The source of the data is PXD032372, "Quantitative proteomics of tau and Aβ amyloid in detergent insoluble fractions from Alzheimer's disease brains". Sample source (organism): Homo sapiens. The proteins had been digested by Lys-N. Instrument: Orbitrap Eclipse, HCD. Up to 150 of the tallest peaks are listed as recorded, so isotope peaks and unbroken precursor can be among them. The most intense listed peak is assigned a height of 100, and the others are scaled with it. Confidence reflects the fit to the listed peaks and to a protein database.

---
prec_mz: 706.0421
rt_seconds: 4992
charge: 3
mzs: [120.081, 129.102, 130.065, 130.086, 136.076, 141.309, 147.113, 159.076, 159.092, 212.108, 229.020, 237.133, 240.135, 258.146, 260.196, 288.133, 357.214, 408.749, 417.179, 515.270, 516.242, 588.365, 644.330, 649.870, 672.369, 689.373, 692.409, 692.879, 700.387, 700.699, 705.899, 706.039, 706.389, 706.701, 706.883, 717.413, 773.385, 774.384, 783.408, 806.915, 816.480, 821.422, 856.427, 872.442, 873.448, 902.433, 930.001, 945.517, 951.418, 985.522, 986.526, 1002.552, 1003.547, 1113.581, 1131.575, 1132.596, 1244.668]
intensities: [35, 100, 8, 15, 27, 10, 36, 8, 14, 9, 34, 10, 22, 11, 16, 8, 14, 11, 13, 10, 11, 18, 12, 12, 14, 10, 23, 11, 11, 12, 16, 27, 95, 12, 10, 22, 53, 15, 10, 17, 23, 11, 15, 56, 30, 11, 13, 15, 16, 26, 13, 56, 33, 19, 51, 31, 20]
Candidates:
1) KEVTWEVLEGEVEKEALK, probability 99%
Formula: C95H154N22O32; Calculated monoisotopic mass: 2115.1100 Da; Mass error: -2.6 ppm; Intensity explained: 63%; Bonds covered: 13 of 17; Neutral mass: 2115.104 Da; Residues whose order the peaks leave open: K1-E2, T4-W5, K14-A16
Annotation:
m/z 147.113: y1
m/z 260.196: y2
m/z 588.365: y5
m/z 717.413: y6
m/z 816.480: y7
m/z 408.749: y7 2+
m/z 945.517: y8
m/z 1002.552: y9
m/z 1131.575: y10
m/z 1244.668: y11
m/z 672.369: y12 2+
m/z 930.001: y16 2+
m/z 258.146: b2
m/z 357.214: b3
m/z 644.330: b5
m/z 773.385: b6
m/z 872.442: b7
m/z 985.522: b8
m/z 129.102: y1-H2O
m/z 130.086: y1-NH3
m/z 700.387: y6-NH3
m/z 1113.581: y10-H2O
m/z 821.422: y14-NH3 2+
m/z 240.135: b2-H2O
m/z 706.039: prec 3+
m/z 288.133: int. TW
m/z 516.242: int. EVTW
m/z 159.092: imm. W
m/z 774.384: b6 13C
m/z 873.448: b7 13C
m/z 986.526: b8 13C
m/z 1003.547: y9 13C